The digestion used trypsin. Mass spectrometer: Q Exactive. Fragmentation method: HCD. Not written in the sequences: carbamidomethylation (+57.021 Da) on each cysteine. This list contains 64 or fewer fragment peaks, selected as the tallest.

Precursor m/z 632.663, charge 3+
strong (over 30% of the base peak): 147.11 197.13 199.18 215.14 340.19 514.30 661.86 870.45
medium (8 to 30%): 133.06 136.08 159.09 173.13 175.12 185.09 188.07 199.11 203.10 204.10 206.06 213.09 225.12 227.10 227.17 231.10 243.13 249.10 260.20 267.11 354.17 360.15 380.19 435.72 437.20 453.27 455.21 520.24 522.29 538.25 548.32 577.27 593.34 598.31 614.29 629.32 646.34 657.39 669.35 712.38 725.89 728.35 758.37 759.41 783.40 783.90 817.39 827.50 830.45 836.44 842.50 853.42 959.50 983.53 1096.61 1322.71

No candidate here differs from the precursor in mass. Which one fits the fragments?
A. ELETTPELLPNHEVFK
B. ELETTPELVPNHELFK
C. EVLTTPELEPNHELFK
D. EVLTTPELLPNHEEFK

A
Matching b and y ions: 11 for A, 7 for B, 1 for C and 1 for D.

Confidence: 99%
Peak annotations: 147.11 is y1, 197.13 is y3^2+, 522.29 is y4, 870.45 is y7, 435.72 is y7^2+, 983.53 is y8, 1096.61 is y9, 1322.71 is y11, 661.86 is y11^2+, 712.38 is y12^2+, 243.13 is b2, 853.42 is y7-NH3, 225.12 is b2-H2O, 354.17 is b3-H2O, 455.21 is b4-H2O, 215.14 is a2, 340.19 is PEL internal, 453.27 is PELL internal, 577.27 is PNHEV internal